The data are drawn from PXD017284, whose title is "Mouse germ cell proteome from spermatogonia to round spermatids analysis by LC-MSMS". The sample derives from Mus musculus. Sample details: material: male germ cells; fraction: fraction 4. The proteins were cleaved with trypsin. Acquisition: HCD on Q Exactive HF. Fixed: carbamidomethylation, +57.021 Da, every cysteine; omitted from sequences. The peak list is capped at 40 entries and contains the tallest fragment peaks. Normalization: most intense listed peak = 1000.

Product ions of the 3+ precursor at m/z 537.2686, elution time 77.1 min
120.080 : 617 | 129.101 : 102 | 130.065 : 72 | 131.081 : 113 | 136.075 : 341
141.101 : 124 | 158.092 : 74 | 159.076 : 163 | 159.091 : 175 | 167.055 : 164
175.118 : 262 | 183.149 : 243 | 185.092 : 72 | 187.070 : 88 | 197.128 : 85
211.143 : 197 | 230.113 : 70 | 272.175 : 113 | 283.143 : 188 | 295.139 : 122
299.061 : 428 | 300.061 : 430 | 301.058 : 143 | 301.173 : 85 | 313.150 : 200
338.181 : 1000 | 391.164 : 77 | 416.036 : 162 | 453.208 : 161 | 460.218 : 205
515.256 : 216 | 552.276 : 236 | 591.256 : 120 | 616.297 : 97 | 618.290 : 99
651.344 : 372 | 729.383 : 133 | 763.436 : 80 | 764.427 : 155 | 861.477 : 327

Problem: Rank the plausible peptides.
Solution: ASPSQFMPLVVDYR (confidence 0.99)

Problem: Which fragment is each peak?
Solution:
120.080	imm(F)
131.081	a2
136.075	imm(Y)
158.092	y1-NH3
159.076	b2
175.118	y1
183.149	int PL-CO
185.092	int SP
211.143	int PL
295.139	int PSQ-H2O
313.150	int PSQ
338.181	y2
453.208	y3
460.218	int PSQF
552.276	y4
591.256	int PSQFM
618.290	b6
651.344	y5
764.427	y6
861.477	y7

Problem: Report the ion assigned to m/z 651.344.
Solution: At m/z 651.344: y5, corresponding to the last 5 residues (VVDYR), charge 1+.

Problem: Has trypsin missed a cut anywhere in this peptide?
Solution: There are none.

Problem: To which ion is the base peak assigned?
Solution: The m/z 338.181 peak is y2, meaning the last 2 residues (YR), charge 1+.

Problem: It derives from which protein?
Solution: Polyribonucleotide nucleotidyltransferase 1, mitochondrial (Pnpt1, Q8K1R3), residues 90 to 103.